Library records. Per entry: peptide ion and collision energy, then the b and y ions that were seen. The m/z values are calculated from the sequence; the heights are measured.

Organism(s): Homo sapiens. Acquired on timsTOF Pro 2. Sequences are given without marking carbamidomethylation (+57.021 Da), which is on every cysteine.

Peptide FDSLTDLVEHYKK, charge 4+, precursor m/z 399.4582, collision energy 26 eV
<peaks>
458.766	100 (y7^2)
516.280	83 (y8^2)
402.224	77 (y6^2)
704.373	74 (y5)
575.330	73 (y4)
350.135	61 (b3)
679.293	56 (b6)
</peaks>

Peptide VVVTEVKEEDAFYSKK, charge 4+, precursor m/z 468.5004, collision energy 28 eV
<peaks>
672.346	100 (y11^2)
558.764	93 (y9^2)
362.240	80 (y3)
525.303	75 (y4)
787.391	66 (y13^2)
622.812	62 (y10^2)
673.846	62 (b12^2)
858.436	61 (y7)
1116.521	59 (y9)
275.208	57 (y2)
743.409	46 (y6)
672.372	35 (y5)
987.478	28 (y8)
</peaks>

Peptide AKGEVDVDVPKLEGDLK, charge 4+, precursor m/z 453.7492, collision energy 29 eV
<peaks>
432.245	100 (y4)
557.311	98 (y10^2)
600.299	96 (b6)
450.263	90 (y8^2)
561.288	90 (y5)
664.359	90 (y12^2)
802.467	88 (y7)
243.140	69 (b5^2)
899.520	58 (y8)
674.372	34 (y6)
</peaks>

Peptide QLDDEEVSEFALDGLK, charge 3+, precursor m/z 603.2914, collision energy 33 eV
<peaks>
432.245	100 (y4)
472.204	91 (b4)
545.329	84 (y5)
730.289	72 (b6)
317.218	64 (y3)
616.366	63 (y6)
979.509	62 (y9)
892.477	54 (y8)
763.435	27 (y7)
</peaks>

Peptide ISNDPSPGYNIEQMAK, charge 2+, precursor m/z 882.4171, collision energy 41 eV
<peaks>
606.292	100 (y5)
768.352	78 (b8)
833.419	75 (y7)
477.249	69 (y4)
527.246	62 (b5)
614.278	62 (b6)
430.193	54 (b4)
719.376	43 (y6)
1237.588	42 (y11)
1150.556	40 (y10)
1334.641	35 (y12)
</peaks>

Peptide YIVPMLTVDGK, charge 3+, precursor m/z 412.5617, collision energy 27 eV
<peaks>
519.277	100 (y5)
632.361	98 (y6)
763.402	69 (y7)
382.205	62 (y7^2)
480.265	43 (y9^2)
473.276	27 (b4)
717.400	26 (b6)
376.223	22 (b3)
959.523	18 (y9)
818.448	14 (b7)
</peaks>

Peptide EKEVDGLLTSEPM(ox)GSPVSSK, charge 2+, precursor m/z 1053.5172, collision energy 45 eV
<peaks>
321.177	100 (y3)
387.187	68 (b3)
601.283	64 (b5)
808.387	59 (y8)
905.440	51 (y9)
884.472	27 (b8)
</peaks>